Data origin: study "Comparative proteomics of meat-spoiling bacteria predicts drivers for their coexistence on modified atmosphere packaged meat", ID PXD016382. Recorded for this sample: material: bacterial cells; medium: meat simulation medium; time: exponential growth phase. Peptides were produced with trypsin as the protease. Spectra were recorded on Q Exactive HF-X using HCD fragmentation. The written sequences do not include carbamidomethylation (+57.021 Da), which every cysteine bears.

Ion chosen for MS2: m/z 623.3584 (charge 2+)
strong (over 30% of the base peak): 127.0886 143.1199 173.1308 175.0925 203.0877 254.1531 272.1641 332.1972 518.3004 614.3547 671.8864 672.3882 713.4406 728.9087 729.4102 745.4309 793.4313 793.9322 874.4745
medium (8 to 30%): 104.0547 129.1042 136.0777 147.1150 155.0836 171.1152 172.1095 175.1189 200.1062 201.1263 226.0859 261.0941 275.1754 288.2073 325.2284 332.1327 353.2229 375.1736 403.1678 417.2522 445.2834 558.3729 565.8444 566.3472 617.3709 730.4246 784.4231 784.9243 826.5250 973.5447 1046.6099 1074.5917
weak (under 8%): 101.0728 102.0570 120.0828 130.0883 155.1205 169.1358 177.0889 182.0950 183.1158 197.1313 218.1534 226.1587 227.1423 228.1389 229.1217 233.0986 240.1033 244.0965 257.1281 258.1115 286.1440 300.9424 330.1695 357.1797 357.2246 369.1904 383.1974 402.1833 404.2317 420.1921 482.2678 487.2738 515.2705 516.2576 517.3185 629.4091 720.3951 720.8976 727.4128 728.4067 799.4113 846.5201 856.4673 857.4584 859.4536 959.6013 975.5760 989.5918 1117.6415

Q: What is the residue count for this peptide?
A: The peptide is 12 residues long.

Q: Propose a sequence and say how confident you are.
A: QAGYLPVIATGR
Match confidence: confident, 98%
Lower-ranked matches: none

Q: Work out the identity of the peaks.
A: a1 (101.07) | Imm-Y (136.08) | a2 (172.11) | y1 (175.12) | b2-18 (182.10) | b2 (200.11) | b3-17 (240.10) | b3 (257.13) | y7^2+ (357.22) | b4-18 (402.18) | b4-17 (403.17) | y4 (404.23) | b4 (420.19) | b5-18 (515.27) | b5-17 (516.26) | y5 (517.32) | parent-18^2+ (614.35) | y7 (713.44) | b7 (729.41) | y8 (826.53) | y9 (989.59) | y10 (1046.61) | y11 (1117.64)
Likely also present: GLTVEQVTELR (2+, m/z 622.85): b2 (171.12) | b3 (272.16) | y2 (288.21) | y3 (417.25) | y4 (518.30) | y5 (617.37) | b7 (727.41) | y6 (745.43) | y7 (874.47) | y8 (973.54) | y9 (1074.59)